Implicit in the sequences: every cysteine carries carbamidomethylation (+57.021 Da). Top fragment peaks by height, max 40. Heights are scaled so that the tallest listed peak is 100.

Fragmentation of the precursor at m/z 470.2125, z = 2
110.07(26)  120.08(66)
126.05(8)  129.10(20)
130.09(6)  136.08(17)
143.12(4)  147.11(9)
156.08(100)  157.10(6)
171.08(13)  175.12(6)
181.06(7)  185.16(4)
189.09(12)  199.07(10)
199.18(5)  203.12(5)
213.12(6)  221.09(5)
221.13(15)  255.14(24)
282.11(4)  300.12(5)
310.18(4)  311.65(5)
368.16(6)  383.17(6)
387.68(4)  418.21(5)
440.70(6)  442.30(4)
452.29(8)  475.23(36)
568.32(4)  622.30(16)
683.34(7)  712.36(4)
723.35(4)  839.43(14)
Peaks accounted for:
mz,ion
156.08,y1 +H
255.14,y2 +V
418.21,y3 +Y
475.23,y4 +G
622.30,y5 +F
311.65,y5^2+
723.35,y6 +T
199.07,b2-H2O
300.12,b3-H2O
189.09,a2
221.09,internal GY
368.16,internal FGY
110.07,imm. H
120.08,imm. F
136.08,imm. Y
Candidates:
* ESTFGYVH: 99%
Elemental formula: C43H58N10O14; Monoisotopic mass: 938.4134 Da; Precursor mass error: -3.1 ppm; Share of listed intensity explained: 65%; Protein's organism: Bos taurus; Observed mass: 938.410 Da; Specificity: one end was not made by the enzyme

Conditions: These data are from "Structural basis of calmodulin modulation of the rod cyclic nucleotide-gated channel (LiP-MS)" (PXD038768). Sample: Bos taurus. Limited proteolysis coupled to mass spectrometry (LiP-MS) was used to map structural changes in the rod cyclic nucleotide-gated channel when it binds calmodulin, directly in native bovine rod outer segment membranes. Membrane suspensions were incubated with increasing amounts of calmodulin (0-3 ug) and briefly digested with proteinase K (LiP), or mock-treated with water as trypsin-only controls, in quadruplicates. Experimental condition: material: rod outer segment membranes. Peptides were produced with trypsin as the protease. Run on Orbitrap Exploris 480, fragmented with HCD.